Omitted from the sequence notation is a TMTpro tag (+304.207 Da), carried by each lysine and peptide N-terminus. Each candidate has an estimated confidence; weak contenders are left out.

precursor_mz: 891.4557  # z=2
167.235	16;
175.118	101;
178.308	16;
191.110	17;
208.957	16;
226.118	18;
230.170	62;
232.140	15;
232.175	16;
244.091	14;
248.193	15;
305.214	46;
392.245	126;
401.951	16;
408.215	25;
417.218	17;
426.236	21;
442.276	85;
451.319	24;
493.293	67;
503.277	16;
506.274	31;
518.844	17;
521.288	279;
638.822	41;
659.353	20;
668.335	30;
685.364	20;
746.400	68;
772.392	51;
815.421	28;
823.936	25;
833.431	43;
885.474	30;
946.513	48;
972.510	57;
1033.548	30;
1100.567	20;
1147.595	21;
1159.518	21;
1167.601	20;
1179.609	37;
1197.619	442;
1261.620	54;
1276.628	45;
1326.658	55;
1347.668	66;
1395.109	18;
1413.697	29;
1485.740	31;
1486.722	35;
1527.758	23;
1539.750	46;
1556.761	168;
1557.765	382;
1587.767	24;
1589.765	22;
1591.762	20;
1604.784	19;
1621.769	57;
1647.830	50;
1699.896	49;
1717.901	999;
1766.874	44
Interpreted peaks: 175.12 y(1)+ +R; 506.27 y(4)+ +ALM[Oxidation]; 1261.62 y(11)+; 392.25 b(1)+ +S; 521.29 b(2)+ +E; 746.40 b(4)+ +PQ; 833.43 b(5)+ +S; 946.51 b(6)+ +L; 1033.55 b(7)+ +S; 1147.60 b(8)+ +N; 1276.63 b(9)+ +E; 1347.67 b(10)+ +A; 442.28 y(4)-CH4SO+; 685.36 y(6)-CH4SO+; 772.39 y(7)-CH4SO+; 885.47 y(8)-CH4SO+; 972.51 y(9)-CH4SO+; 1100.57 y(10)-CH4SO+; 1197.62 y(11)-CH4SO+; 1326.66 y(12)-CH4SO+; 503.28 b(2)-H2O+; 815.42 b(5)-H2O+; 1589.77 b(12)-H2O+; 493.29 a(2)+; 426.24 internal PQSL; 305.21 tag ion
Peptide candidates: {"SEPQSLSNEALM[Oxidation]R": "99%"}
PTMs: oxidation on M12 | Mass error: +1.0 ppm | Cleavages seen: 10 of 12 | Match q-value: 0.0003 | Taxon: Mus musculus

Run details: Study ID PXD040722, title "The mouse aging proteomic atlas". Species: Mus musculus. Digested with trypsin. For these measurements the instrument was Orbitrap Fusion Lumos.